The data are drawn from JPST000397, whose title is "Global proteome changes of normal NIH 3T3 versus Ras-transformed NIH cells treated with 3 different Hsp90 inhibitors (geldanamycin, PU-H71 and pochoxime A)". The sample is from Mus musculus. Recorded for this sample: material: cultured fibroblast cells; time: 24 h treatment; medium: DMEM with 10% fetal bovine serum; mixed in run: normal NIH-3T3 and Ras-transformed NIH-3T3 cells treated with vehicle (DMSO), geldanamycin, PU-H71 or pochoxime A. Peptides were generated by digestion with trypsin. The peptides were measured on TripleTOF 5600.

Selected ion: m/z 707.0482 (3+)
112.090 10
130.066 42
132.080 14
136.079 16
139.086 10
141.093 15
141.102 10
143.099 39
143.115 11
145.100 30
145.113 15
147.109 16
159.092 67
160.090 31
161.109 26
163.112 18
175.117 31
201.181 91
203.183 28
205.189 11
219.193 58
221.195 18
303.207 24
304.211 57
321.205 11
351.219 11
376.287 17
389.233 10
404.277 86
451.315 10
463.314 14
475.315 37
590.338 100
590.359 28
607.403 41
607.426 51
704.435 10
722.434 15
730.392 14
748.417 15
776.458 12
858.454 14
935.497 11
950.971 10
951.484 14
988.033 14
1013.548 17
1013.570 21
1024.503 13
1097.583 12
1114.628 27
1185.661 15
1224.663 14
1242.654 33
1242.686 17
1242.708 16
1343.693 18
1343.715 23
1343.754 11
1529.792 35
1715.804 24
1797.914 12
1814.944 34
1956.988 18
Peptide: [iTRAQ8plex]-VADWTGATYQDK[iTRAQ8plex]R (0.99)
PTMs: an iTRAQ 8-plex tag on the N-terminus and an iTRAQ 8-plex tag on K12
Theoretical neutral mass: 2118.1319 Da
Precursor mass error: -4.3 ppm
Intensity explained: 41%
Cleavages seen: 11 of 12
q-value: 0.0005
Source protein: Eukaryotic translation initiation factor 3 subunit D (Eif3d, O70194)
Location: 42-54
Residues whose order the peaks leave open: Y9-Q10
Explained peaks: 175.117 [y1]; 607.426 [y2]; 304.211 [y2 2+]; 722.434 [y3]; 1013.570 [y5]; 1114.628 [y6]; 1185.661 [y7]; 1242.686 [y8]; 1343.715 [y9]; 1529.792 [y10]; 404.277 [b1]; 475.315 [b2]; 590.338 [b3]; 704.435 [y3-H2O]; 1097.583 [y6-NH3]; 1224.663 [y8-H2O]; 376.287 [a1]; 136.079 [imm Y]; 159.092 [imm W]